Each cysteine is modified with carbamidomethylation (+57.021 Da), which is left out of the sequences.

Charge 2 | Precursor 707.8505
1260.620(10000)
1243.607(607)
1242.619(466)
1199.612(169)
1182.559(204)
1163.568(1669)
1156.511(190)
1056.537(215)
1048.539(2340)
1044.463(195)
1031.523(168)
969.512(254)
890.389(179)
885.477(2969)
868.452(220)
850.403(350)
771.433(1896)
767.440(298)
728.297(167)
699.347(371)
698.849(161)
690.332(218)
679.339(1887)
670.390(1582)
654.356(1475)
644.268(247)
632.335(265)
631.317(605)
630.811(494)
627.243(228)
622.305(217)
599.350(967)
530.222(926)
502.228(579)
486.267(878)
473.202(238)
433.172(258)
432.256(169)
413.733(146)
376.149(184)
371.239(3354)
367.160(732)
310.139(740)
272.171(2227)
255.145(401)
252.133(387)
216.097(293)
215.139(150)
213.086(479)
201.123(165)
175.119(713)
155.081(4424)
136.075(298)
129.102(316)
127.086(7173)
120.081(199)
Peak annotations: 127.086 a2, 136.075 immonium Y, 155.081 b2, 175.119 y1, 213.086 int(PD), 216.097 int(NT), 252.133 b3, 255.145 y2-NH3, 272.171 y2, 310.139 int(PPD), 367.160 b4, 371.239 y3, 376.149 int(PDY), 473.202 int(PPDY), 486.267 y4, 502.228 a5, 530.222 b5, 599.350 y5, 622.305 y11-NH3 2+, 627.243 b6-NH3, 630.811 y11 2+, 631.317 y11 2+ isotope, 644.268 b6, 670.390 y6, 679.339 y12 2+, 698.849 p-H2O 2+, 771.433 y7, 868.452 y8-NH3, 885.477 y8, 1031.523 y9-NH3, 1044.463 b10, 1048.539 y9, 1163.568 y10, 1242.619 y11-H2O, 1260.620 y11
Candidate: GPPDYNTALDVPR, secure, 99%
Elemental formula: C62H95N17O21
Theoretical neutral mass: 1413.6888 Da
Share of listed intensity explained: 89%
Bonds covered: 12 of 12
Source protein: Exostosin-2 (EXT2, Q93063)
Protein's organism: Homo sapiens
Precursor neutral mass: 1413.686 Da
Order not shown by the fragments: none

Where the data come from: The sample derives from Homo sapiens. Fragmentation by HCD.